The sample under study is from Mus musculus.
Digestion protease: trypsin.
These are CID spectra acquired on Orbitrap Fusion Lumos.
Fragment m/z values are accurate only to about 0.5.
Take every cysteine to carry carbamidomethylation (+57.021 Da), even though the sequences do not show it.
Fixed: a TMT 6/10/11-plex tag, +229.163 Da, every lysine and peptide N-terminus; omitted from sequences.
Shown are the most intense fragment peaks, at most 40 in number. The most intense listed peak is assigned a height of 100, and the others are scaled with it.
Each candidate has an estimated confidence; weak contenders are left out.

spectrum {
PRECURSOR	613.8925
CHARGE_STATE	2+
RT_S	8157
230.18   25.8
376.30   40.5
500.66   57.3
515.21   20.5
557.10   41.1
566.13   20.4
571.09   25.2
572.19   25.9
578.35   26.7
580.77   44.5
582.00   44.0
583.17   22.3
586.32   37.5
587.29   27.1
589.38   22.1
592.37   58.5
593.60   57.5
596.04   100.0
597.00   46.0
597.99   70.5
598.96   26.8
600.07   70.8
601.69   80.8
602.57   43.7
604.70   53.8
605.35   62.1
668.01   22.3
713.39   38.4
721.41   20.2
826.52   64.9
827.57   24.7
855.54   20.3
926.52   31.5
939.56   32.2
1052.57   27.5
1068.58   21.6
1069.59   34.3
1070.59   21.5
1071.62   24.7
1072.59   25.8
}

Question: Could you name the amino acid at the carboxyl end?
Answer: That is arginine (R).

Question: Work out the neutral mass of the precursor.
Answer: 1225.770 Da [(m/z − 1.00728) × 2].

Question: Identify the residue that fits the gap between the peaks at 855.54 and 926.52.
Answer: Measured gap 70.98 versus residue mass 71.04: a match to alanine (A).

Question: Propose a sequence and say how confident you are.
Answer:
#1 AAGGNLLILR [0.99]

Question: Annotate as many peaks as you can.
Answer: 826.52: b7; 604.70: prec-H2O^2; 713.39: b6; 939.56: b8; 926.52: y9; 1052.57: b9; 827.57: b7 isotope; 855.54: y8

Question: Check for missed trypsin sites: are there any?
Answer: Count: 0.

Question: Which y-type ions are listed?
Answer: y8 and y9.

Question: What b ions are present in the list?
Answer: b6, b7, b8 and b9.